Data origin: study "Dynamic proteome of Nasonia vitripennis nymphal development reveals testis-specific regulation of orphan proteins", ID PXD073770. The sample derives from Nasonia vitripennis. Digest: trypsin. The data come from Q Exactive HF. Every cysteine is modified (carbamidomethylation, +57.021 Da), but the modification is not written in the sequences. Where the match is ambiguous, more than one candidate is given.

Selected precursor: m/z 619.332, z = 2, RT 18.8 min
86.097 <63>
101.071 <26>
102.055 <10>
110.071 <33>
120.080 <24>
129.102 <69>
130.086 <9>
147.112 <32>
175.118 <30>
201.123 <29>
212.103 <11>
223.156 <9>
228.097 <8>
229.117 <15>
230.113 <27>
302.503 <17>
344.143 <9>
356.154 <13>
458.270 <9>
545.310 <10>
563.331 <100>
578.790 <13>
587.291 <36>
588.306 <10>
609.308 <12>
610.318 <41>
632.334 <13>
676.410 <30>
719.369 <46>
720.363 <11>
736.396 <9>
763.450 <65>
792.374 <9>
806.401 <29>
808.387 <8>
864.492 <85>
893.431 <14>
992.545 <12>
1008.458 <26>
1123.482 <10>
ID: SGTQTSLPYRK (high, 99%)
PTMs: none | Calculated mass: 1236.6463 Da | Matched intensity: 60% | Bonds covered: 6 of 10 | From protein: Ribokinase (100115590, A0A7M7LIW0) | Residues: 291-301 | Organism: Nasonia vitripennis | Observed mass: 1236.649 Da | Residues the ladder does not order: S1-T3, P8-R10
Fragment ions:
147.11 y1
563.33 y4
676.41 y5
763.45 y6
864.49 y7
992.55 y8
129.10 y1-H2O
130.09 y1-NH3
228.10 b3-H2O
356.15 b4-H2O
610.32 p-H2O^2
201.12 internal-SL
212.10 internal-TQ-H2O
230.11 internal-TQ
86.10 imm. L/I
101.07 imm. Q